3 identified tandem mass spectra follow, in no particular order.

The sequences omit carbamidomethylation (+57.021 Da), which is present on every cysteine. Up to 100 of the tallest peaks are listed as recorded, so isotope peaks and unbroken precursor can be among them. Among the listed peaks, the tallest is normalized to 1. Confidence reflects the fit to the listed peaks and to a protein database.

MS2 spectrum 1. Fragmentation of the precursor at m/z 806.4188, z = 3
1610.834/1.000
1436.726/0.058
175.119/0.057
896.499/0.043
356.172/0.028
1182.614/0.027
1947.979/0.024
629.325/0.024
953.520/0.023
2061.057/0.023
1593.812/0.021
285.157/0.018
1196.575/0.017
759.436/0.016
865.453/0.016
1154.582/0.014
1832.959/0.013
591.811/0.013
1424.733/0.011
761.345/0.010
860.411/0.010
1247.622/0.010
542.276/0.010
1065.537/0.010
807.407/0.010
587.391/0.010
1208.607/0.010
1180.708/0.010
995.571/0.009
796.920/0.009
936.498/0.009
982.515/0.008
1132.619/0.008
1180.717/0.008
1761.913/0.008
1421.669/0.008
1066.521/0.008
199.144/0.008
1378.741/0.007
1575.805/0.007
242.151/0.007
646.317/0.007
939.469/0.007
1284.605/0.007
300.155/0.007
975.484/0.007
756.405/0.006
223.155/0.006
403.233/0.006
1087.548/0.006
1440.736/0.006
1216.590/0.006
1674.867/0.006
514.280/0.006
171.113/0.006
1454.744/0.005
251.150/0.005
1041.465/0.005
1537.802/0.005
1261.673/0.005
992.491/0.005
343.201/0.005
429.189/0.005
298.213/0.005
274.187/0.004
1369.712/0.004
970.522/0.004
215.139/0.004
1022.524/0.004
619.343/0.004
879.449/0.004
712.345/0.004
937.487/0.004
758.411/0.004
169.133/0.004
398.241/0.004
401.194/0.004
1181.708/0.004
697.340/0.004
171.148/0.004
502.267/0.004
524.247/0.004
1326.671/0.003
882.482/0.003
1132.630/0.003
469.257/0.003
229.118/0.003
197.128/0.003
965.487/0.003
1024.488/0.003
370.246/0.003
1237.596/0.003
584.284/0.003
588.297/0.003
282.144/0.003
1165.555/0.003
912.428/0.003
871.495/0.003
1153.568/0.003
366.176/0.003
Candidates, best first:
1. FAHIDASHLYEHVHGDIVTVR with an M+1 precursor (90%)
PTMs: none
Molecular formula: C109H162N32O31
Explained intensity: 16%
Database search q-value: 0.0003
Organism: Streptomyces rimosus
What each peak is: y(1) (175.119); y(2) (274.187); y(6)-NH3^2+ (343.201); b(3) (356.172); b(4) (469.257); b(5) (584.284); y(5) (587.391); y(7) (759.436); y(8) (896.499); y(17)-H2O^2+ (965.487); b(9) (992.491); y(9) (995.571); y(18)-NH3^2+ (1022.524); y(10) (1132.630); y(11) (1261.673); b(11) (1284.605); b(12) (1421.669); y(12) (1424.733); y(13) (1537.802); y(14) (1674.867); y(15) (1761.913); y(16) (1832.959); y(17) (1947.979); y(18) (2061.057)

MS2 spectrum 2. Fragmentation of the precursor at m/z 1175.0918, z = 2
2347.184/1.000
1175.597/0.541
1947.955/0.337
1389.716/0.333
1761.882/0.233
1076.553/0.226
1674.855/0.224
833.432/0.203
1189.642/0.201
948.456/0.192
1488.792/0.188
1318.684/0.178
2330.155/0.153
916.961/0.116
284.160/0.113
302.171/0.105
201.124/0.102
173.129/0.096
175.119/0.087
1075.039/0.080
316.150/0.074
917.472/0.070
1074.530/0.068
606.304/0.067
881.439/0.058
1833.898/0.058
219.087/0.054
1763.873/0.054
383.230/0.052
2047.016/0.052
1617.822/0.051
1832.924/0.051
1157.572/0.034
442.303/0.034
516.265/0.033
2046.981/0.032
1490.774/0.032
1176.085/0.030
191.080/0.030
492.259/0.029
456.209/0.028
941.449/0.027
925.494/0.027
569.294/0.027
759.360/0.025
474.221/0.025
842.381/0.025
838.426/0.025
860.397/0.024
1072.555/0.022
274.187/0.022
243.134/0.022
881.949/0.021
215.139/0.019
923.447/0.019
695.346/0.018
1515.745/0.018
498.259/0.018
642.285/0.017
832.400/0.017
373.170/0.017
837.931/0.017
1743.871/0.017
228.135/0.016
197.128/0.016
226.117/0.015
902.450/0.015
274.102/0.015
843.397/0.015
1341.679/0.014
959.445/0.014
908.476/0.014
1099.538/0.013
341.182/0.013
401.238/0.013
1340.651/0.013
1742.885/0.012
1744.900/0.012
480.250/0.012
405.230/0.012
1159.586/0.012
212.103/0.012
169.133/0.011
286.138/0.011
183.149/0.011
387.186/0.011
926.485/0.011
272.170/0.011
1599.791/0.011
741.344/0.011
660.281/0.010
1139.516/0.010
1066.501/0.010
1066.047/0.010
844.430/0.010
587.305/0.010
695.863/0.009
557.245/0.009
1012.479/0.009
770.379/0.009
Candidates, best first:
1. SITVDASGEVAELKDNINSMVR with an M+1 precursor (99%)
PTMs: none
Molecular formula: C97H166N28O37S
Explained intensity: 61%
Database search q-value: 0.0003
Organism: Streptomyces rimosus
What each peak is: a(2) (173.129); y(1) (175.119); IT-H2O internal (197.128); b(2) (201.124); IT internal (215.139); NI internal (228.135); EL internal (243.134); DAS internal (274.102); y(2) (274.187); b(3)-H2O (284.160); VDA internal (286.138); b(3) (302.171); TVD internal (316.150); VDAS internal (373.170); b(4)-H2O (383.230); TVDA internal (387.186); b(4) (401.238); y(3) (405.230); y(4) (492.259); b(5)-H2O (498.259); b(5) (516.265); b(6)-H2O (569.294); b(6) (587.305); y(5) (606.304); a(9) (832.400); y(7) (833.432); y(15)^2+ (837.931); y(15)^2+ isotope (838.426); b(9)-H2O (842.381); b(9) (860.397); y(16)^2+ (881.439); y(16)^2+ isotope (881.949); y(17)^2+ (916.961); b(10)-H2O (941.449); y(8) (948.456); b(11)-H2O (1012.479); y(20)^2+ (1074.530); y(20)^2+ isotope (1075.039); y(9) (1076.553); y(10) (1189.642); y(11) (1318.684); y(12) (1389.716); y(13) (1488.792); b(15) (1515.745); y(14)-H2O (1599.791); y(14) (1617.822); y(15) (1674.855); b(17) (1742.885); y(16)-H2O (1743.871); y(16) (1761.882); y(17) (1832.924); y(18) (1947.955); y(19) (2047.016)

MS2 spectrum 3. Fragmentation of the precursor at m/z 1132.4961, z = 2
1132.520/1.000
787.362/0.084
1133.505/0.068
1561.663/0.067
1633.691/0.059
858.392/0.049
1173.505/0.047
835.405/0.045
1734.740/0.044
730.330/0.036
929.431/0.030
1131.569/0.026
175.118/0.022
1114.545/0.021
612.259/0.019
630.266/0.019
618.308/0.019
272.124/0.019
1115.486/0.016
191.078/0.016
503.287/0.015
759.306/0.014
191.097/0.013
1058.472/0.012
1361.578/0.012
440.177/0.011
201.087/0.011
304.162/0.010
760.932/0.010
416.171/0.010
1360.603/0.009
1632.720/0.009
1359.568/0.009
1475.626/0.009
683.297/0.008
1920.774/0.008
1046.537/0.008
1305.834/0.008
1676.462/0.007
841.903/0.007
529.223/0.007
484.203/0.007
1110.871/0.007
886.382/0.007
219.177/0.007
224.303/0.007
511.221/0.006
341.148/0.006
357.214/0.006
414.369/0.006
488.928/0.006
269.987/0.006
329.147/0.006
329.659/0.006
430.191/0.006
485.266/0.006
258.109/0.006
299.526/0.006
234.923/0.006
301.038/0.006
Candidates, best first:
1. AAEADATASDSVDEAAGPAEEER with an M+2 precursor (90%)
PTMs: none
Molecular formula: C89H140N26O43
Explained intensity: 24%
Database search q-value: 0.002
Organism: Streptomyces rimosus
What each peak is: y(1) (175.118); AE internal (201.087); ADA internal (258.109); b(3) (272.124); y(2) (304.162); EAAG internal (329.147); y(3)-NH3 (416.171); b(5)-H2O (440.177); b(6)-H2O (511.221); b(6) (529.223); b(7)-H2O (612.259); b(7) (630.266); b(8)-H2O (683.297); y(6) (730.330); y(7) (787.362); y(8) (858.392); y(9) (929.431); y(10) (1058.472); y(11) (1173.505); b(16) (1475.626); y(15) (1561.663); y(16) (1632.720)

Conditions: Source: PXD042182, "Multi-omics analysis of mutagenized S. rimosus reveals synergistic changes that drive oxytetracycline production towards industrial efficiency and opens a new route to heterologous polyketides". The biological source of the sample is Streptomyces rimosus subsp. rimosus. Digest: trypsin. The peptides were measured on Q Exactive HF. Note that fragments of known charge are reported as if singly charged.